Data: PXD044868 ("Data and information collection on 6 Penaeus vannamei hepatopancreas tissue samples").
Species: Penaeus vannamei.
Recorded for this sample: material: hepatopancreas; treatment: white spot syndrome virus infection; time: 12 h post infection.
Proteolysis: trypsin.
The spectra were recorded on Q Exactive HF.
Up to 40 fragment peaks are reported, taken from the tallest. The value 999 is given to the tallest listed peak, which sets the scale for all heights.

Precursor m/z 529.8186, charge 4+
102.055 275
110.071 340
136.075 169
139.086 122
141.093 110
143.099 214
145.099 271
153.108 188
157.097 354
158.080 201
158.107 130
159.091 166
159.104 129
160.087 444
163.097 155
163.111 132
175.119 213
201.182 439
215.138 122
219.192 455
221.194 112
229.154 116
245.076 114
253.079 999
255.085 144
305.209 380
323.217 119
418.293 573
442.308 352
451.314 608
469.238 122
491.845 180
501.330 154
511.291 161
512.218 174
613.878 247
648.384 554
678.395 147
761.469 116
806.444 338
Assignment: (itraq8)-ITELEDEVK(itraq8)K(itraq8) 99%
Mods: an iTRAQ 8-plex tag on the N-terminus, an iTRAQ 8-plex tag on K9 and an iTRAQ 8-plex tag on K10
Formula: C73[13C]21H162N21[15N]3O29
Peak annotations: 102.055 -> imm(E) | 305.209 -> tag ion | 418.293 -> b1 | 442.308 -> y2(2+) | 451.314 -> y1 | 491.845 -> y3(2+) | 501.330 -> b2-H2O | 613.878 -> y5(2+) | 648.384 -> b3 | 678.395 -> y6(2+) | 761.469 -> b4